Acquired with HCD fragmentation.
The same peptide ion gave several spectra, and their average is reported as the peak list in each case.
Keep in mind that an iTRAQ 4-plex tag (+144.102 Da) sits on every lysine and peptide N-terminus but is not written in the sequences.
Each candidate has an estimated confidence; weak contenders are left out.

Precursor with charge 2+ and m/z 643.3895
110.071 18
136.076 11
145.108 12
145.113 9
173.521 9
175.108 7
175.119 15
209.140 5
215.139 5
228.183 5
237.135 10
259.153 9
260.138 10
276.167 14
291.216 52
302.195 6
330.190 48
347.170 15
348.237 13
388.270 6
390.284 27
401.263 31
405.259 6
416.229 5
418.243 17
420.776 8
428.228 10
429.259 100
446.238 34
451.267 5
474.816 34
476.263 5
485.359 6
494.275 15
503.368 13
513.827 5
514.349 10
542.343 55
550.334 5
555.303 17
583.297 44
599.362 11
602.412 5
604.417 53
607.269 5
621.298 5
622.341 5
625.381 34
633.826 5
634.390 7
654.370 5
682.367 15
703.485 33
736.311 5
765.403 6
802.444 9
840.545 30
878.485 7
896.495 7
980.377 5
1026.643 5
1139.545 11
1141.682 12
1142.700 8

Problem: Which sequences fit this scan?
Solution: DSVHVTLVK (prob. 99%)

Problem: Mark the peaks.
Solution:
ion	m/z
y1	291.216
y2	390.284
y3	503.368
y4	604.417
y5	703.485
y6	840.545
y6(2+)	420.776
y8	1026.643
y8(2+)	513.827
b1	260.138
b2	347.170
b3	446.238
b4	583.297
b5	682.367
b7	896.495
y3-H2O	485.359
b3-H2O	428.228
b6-H2O	765.403
b7-H2O	878.485
a3	418.243
a4	555.303
a5	654.370
precursor-H2O(2+)	634.390
internal VH-CO	209.140
internal TL	215.139
internal VH	237.135
internal HVTL	451.267
Imm-H	110.071
cleaved tag	145.108

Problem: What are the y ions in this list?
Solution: y1, y2, y3, y4, y5, y6 and y8.

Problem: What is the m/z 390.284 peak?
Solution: m/z 390.284 represents y2, namely the last 2 residues (VK), charge 1+.

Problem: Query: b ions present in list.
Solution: b1, b2, b3, b4, b5 and b7.